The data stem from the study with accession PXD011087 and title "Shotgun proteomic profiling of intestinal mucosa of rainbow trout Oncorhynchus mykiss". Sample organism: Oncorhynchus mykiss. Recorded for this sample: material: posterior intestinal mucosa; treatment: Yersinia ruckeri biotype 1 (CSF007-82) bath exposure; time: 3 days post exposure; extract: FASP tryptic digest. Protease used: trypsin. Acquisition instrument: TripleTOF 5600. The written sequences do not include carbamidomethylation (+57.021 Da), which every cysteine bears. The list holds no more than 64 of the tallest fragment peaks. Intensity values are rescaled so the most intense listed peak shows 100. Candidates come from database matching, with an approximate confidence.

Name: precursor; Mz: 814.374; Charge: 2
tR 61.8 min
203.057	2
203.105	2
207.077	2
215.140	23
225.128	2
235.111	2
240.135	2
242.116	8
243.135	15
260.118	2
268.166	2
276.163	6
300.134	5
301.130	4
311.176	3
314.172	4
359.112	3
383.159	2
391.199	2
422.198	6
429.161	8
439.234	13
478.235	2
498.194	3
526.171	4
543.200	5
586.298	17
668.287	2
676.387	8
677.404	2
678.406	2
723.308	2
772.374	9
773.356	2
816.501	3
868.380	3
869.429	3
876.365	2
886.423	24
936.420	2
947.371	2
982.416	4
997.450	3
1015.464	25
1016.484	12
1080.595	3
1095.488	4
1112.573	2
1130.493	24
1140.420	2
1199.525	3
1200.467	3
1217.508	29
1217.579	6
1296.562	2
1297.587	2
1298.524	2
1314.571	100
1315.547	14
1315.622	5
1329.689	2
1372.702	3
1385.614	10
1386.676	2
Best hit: ELAPSDENWFYTR
Match confidence: high
Molecular formula: C74H102N18O24; Theoretical neutral mass: 1626.7314 Da; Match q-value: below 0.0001; Order not fixed by the main ion series: E1-L2, T12-R13
Assignments: {"a2": 215.140, "b2": 243.135, "y2": 276.163, "int. NW": 301.130, "b3": 314.172, "y3-17": 422.198, "int. PSDE": 429.161, "y3": 439.234, "y4": 586.298, "y5": 772.374, "y6": 886.423, "y7-18": 997.450, "y7": 1015.464, "y8": 1130.493, "y9-18": 1199.525, "y9": 1217.508, "y10-18": 1296.562, "y10": 1314.571, "y11": 1385.614}